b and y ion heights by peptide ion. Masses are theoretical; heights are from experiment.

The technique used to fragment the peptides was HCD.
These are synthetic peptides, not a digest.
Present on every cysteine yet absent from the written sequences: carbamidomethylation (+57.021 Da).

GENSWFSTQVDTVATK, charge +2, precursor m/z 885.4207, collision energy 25
m/z 147.113 (I 11) [y1]
m/z 187.071 (I 9) [b2]
m/z 248.160 (I 10) [y2]
m/z 301.114 (I 10) [b3]
m/z 319.198 (I 31) [y3]
m/z 388.146 (I 19) [b4]
m/z 418.266 (I 8) [y4]
m/z 519.314 (I 12) [y5]
m/z 574.226 (I 10) [b5]
m/z 634.341 (I 17) [y6]
m/z 691.851 (I 4) [y12++]
m/z 721.294 (I 9) [b6]
m/z 733.409 (I 15) [y7]
m/z 735.367 (I 4) [y13++]
m/z 808.326 (I 3) [b7]
m/z 861.468 (I 18) [y8]
m/z 962.515 (I 29) [y9]
m/z 1049.547 (I 78) [y10]
m/z 1196.616 (I 100) [y11]
m/z 1382.695 (I 17) [y12]
m/z 1469.727 (I 6) [y13]

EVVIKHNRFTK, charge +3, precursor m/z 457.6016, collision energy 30
m/z 147.113 (I 20) [y1]
m/z 229.118 (I 20) [b2]
m/z 248.160 (I 4) [y2]
m/z 328.187 (I 2) [b3]
m/z 333.190 (I 5) [y5++]
m/z 395.229 (I 2) [y3]
m/z 401.720 (I 44) [y6++]
m/z 465.767 (I 74) [y7++]
m/z 522.309 (I 74) [y8++]
m/z 551.330 (I 3) [y4]
m/z 571.843 (I 100) [y9++]
m/z 612.846 (I 16) [b10++]
m/z 621.378 (I 11) [y10++]
m/z 665.373 (I 13) [y5]
m/z 802.432 (I 27) [y6]
m/z 930.527 (I 8) [y7]

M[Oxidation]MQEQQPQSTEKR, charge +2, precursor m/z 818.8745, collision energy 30
m/z 175.119 (I 16) [y1]
m/z 279.083 (I 16) [b2]
m/z 303.214 (I 12) [y2]
m/z 407.142 (I 17) [b3]
m/z 533.304 (I 13) [y4]
m/z 536.184 (I 20) [b4]
m/z 620.336 (I 11) [y5]
m/z 664.243 (I 11) [b5]
m/z 679.837 (I 21) [y11++]
m/z 792.302 (I 19) [b6]
m/z 845.448 (I 100) [y7]
m/z 973.506 (I 23) [y8]
m/z 1101.565 (I 31) [y9]
m/z 1230.607 (I 17) [y10]
m/z 1358.666 (I 11) [y11]

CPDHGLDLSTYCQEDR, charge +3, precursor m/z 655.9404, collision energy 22
m/z 354.142 (I 14) [y5++]
m/z 398.158 (I 14) [b7++]
m/z 419.188 (I 7) [y3]
m/z 435.674 (I 36) [y6++]
m/z 454.700 (I 21) [b8++]
m/z 486.198 (I 29) [y7++]
m/z 498.216 (I 21) [b9++]
m/z 529.714 (I 29) [y8++]
m/z 547.247 (I 29) [y4]
m/z 548.740 (I 14) [b10++]
m/z 707.278 (I 100) [y5]
m/z 795.309 (I 21) [b7]
m/z 870.341 (I 64) [y6]
m/z 908.393 (I 29) [b8]
m/z 971.389 (I 43) [y7]
m/z 995.425 (I 29) [b9]
m/z 1058.421 (I 21) [y8]
m/z 1096.473 (I 21) [b10]

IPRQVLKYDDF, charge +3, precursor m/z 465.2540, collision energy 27
m/z 166.086 (I 13) [y1]
m/z 211.144 (I 2) [b2]
m/z 281.113 (I 3) [y2]
m/z 297.690 (I 2) [b5++]
m/z 418.279 (I 2) [b7++]
m/z 495.304 (I 2) [b4]
m/z 499.811 (I 2) [b8++]
m/z 557.324 (I 6) [b9++]
m/z 559.203 (I 2) [y4]
m/z 592.309 (I 3) [y9++]
m/z 594.372 (I 9) [b5]
m/z 614.838 (I 30) [b10++]
m/z 640.835 (I 100) [y10++]
m/z 687.298 (I 6) [y5]
m/z 707.456 (I 7) [b6]
m/z 800.383 (I 4) [y6]
m/z 835.551 (I 2) [b7]

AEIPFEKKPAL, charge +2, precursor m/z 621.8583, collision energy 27
m/z 201.087 (I 35) [b2]
m/z 300.192 (I 7) [y3]
m/z 314.171 (I 9) [b3]
m/z 416.750 (I 2) [y7++]
m/z 428.287 (I 5) [y4]
m/z 465.276 (I 100) [y8++]
m/z 521.818 (I 27) [y9++]
m/z 556.382 (I 5) [y5]
m/z 685.424 (I 5) [y6]
m/z 687.335 (I 1) [b6]
m/z 832.493 (I 6) [y7]
m/z 929.545 (I 51) [y8]
m/z 943.525 (I 4) [b8]
m/z 1042.630 (I 2) [y9]